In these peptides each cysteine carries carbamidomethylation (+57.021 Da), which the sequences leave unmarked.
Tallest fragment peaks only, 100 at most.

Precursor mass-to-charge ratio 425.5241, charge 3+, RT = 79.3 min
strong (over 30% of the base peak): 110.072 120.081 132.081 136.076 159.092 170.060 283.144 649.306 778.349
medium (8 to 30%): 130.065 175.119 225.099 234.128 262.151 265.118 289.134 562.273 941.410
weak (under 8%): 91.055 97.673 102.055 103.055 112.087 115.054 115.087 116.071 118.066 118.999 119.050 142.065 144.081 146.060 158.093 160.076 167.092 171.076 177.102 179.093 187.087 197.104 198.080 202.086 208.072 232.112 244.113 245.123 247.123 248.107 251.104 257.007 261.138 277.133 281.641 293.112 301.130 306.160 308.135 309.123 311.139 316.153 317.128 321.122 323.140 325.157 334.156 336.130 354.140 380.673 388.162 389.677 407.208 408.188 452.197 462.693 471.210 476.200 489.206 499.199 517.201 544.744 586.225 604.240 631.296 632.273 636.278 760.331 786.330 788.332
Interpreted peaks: 175.12 y1 +R, 262.15 y2 +S, 562.27 y4 +HY, 281.64 y4(2+), 649.31 y5 +S, 325.16 y5(2+), 778.35 y6 +E, 389.68 y6(2+), 941.41 y7 +Y, 471.21 y7(2+), 544.74 y8(2+) +F, 334.16 b2 +WF, 158.09 y1-17, 245.12 y2-17, 407.21 y3-18, 408.19 y3-17, 631.30 y5-18, 632.27 y5-17, 316.15 y5-18(2+), 760.33 y6-18, 380.67 y6-18(2+), 462.69 y7-17(2+), 306.16 a2, 197.10 int. SH-28, 225.10 int. SH, 251.10 int. YS, 265.12 int. YE-28, 283.14 int. FY-28, 293.11 int. YE, 301.13 int. HY, 311.14 int. FY, 336.13 int. ESH-18, 354.14 int. ESH, 388.16 int. SHY, 517.20 int. YESH, 102.06 imm(E), 110.07 imm(H), 112.09 imm(R-17), 120.08 imm(F), 136.08 imm(Y), 159.09 imm(W)
Sequence: WFYESHYSR, 99%
Elemental formula: C61H75N15O16 | Backbone bonds with an ion: 7 of 8 | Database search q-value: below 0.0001 | Taxon: Leishmania tarentolae

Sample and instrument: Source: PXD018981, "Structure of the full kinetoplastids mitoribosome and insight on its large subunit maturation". The study covers Leishmania tarentolae and Trypanosoma cruzi cruzi. Protease: trypsin. Instrument | Q Exactive.